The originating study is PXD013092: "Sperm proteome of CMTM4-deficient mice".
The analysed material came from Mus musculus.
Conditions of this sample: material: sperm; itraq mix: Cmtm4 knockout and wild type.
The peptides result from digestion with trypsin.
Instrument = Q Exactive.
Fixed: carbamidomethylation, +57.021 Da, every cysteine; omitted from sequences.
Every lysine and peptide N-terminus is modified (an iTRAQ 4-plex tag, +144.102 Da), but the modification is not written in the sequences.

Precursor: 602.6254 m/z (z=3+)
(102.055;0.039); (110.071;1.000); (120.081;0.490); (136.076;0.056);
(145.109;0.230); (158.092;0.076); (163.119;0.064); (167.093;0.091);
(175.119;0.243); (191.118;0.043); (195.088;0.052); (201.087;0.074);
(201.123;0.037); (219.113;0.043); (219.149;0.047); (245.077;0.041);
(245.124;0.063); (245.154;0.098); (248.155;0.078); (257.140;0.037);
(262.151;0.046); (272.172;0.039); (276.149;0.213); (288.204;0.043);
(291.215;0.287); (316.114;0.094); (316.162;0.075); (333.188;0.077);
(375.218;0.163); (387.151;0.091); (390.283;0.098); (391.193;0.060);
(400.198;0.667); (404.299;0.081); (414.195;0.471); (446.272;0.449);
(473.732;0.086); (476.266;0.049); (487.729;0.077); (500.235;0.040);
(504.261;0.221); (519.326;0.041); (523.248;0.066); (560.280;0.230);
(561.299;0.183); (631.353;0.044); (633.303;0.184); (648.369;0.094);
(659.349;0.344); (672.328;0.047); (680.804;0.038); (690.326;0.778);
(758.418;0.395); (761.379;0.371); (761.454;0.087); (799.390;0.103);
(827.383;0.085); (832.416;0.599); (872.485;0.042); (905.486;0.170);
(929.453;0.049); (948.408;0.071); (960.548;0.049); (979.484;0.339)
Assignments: {"175.119": "y(1) +R", "262.151": "y(2) +S", "333.188": "y(3) +A", "446.272": "y(4) +I", "561.299": "y(5) +D", "761.379": "y(7) +AE", "832.416": "y(8) +A", "979.484": "y(9) +F", "276.149": "b(1) +M", "375.218": "b(2) +V", "504.261": "b(3) +E", "633.303": "b(4) +E", "690.326": "b(5) +G", "827.383": "b(6) +H", "414.195": "b(6)++", "487.729": "b(7)++ +F", "523.248": "b(8)++ +A", "680.804": "b(11)++ +AED", "158.092": "y(1)-NH3", "245.124": "y(2)-NH3", "316.162": "y(3)-NH3", "672.328": "y(6)-H2O", "248.155": "a(1)", "476.266": "a(3)", "799.390": "a(6)", "167.093": "internal GH-CO", "191.118": "internal FA-CO", "195.088": "internal GH", "201.087": "internal AE", "219.113": "internal FA", "245.077": "internal ED", "316.114": "internal EEG", "387.151": "internal AAED", "102.055": "imm(E)", "110.071": "imm(H)", "120.081": "imm(F)", "145.109": "tag ion"}
Sequence: MVEEGHFAAEDIASR
Confidence: 0.99
Close rivals: none
PTMs: only the fixed ones
Calculated mass: 1804.8536 Da
Precursor error: +0.4 ppm
Bonds covered: 13 of 14
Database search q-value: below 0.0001